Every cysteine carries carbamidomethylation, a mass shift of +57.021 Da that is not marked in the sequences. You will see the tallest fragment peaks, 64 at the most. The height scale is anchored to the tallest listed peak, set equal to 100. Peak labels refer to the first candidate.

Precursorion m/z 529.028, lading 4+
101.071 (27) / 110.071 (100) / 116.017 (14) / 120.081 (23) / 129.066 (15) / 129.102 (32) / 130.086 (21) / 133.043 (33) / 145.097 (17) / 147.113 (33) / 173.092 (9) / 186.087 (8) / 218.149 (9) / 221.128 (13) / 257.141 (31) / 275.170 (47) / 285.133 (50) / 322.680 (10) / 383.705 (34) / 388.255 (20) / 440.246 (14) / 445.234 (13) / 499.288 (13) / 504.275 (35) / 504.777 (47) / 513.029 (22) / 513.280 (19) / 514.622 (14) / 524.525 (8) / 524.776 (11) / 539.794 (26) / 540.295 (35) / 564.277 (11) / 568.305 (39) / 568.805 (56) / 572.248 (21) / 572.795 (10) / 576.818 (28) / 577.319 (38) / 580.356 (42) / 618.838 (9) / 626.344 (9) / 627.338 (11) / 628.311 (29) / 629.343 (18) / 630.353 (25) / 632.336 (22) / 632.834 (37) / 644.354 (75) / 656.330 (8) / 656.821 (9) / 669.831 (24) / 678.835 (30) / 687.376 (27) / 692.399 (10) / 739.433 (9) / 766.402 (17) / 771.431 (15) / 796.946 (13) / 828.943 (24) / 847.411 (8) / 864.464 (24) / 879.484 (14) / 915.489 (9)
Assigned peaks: y_1 at 147.113; y_5 at 644.354; y_5++ at 322.680; y_11++ at 692.399; y_13++ at 771.431; y_13+++ at 514.622; y_14++ at 828.943; y_15++ at 864.464; b_2 at 285.133; b_5 at 572.248; b_10++ at 564.277; b_11++ at 628.311; b_12++ at 678.835; b_17+++ at 656.330; y_1-H2O at 129.102; y_1-NH3 at 130.086; y_5-CH4SO at 580.356; y_13-CH4SO++ at 739.433; y_14-CH4SO++ at 796.946; b_12-H2O++ at 669.831; a_2 at 257.141; precursor-CH4SO++++ at 513.029; precursor-H2O++++ at 524.525; precursor-NH3++++ at 524.776; int. QTLP at 440.246; imm(Q) at 101.071; imm(H) at 110.071; imm(F) at 120.081; precursor-CH4SO++++ isotope at 513.280
Match: HFTADSALRQQTLPRPM(ox)K
ID confidence: near certain, 99%
Competing matches: none in contention
Modified residues: oxidation on M17
Elemental formula: C91H149N29O27S
Backbone bonds with an ion: 10 of 17
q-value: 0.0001
Protein match: Protein bassoon (BSN, Q9UPA5)
Position in protein: 2827-2844
Organism: Homo sapiens
Neutral mass: 2112.083 Da
Residues the ladder does not order: H1-F2, S6-A7, L8-Q10, P14-M17

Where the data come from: The sample was obtained from Homo sapiens. Experimental condition: material: brain; extract: sarkosyl-insoluble fraction; method: label-free LC-MS/MS, Q Exactive Plus. The protease used was trypsin. The data were collected using HCD fragmentation.